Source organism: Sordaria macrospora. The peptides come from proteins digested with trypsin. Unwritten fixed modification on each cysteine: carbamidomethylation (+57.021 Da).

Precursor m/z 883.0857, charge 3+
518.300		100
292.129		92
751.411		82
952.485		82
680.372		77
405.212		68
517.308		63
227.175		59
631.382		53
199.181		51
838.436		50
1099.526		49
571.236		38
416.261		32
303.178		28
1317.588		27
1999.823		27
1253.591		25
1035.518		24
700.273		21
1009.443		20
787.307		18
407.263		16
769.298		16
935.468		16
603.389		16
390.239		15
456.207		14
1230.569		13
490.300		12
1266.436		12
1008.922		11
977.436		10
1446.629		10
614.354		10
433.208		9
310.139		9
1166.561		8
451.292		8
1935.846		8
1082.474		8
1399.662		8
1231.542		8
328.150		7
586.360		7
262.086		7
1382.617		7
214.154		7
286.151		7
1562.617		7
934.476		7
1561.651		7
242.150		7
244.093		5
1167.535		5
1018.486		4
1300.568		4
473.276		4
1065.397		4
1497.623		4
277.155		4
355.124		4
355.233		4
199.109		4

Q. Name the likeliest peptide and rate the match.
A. IIYQIPTEQDESMM(+15.99)NSAYTLQR, 0.99

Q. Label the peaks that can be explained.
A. 199.11 [internal-PT]; 199.18 [a2]; 214.15 [internal-QI-CO]; 227.18 [b2]; 242.15 [internal-QI]; 244.09 [internal-QD]; 262.09 [internal-M(+15.99)N]; 277.16 [internal-IY]; 286.15 [y2-NH3]; 292.13 [internal-YQ]; 303.18 [y2]; 310.14 [internal-PTE-H2O]; 328.15 [internal-PTE]; 390.24 [b3]; 405.21 [internal-IYQ]; 416.26 [y3]; 456.21 [internal-PTEQ]; 490.30 [a4]; 517.31 [y4]; 518.30 [b4]; 571.24 [internal-PTEQD]; 603.39 [a5]; 614.35 [b5-NH3]; 631.38 [b5]; 680.37 [y5]; 700.27 [internal-PTEQDE]; 751.41 [y6]; 838.44 [y7]; 934.48 [y8-H2O]; 935.47 [y8-NH3]; 952.49 [y8]; 1008.92 [y17(2+)]; 1035.52 [y9-CH4SO]; 1099.53 [y9]; 1166.56 [y10-CH4SO]; 1230.57 [y10]; 1253.59 [y11-CH4SO]; 1300.57 [y11-NH3]; 1317.59 [y11]; 1399.66 [b12-H2O]; 1446.63 [y12]; 1561.65 [y13]; 1999.82 [y17-NH3]

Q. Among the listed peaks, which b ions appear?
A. b2, b3, b4 and b5.

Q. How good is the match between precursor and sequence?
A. With a calculated m/z of 883.0841, the error comes to +1.8 ppm.

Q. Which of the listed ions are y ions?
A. y2, y3, y4, y5, y6, y7, y8, y9, y10, y11, y12, y13 and y17.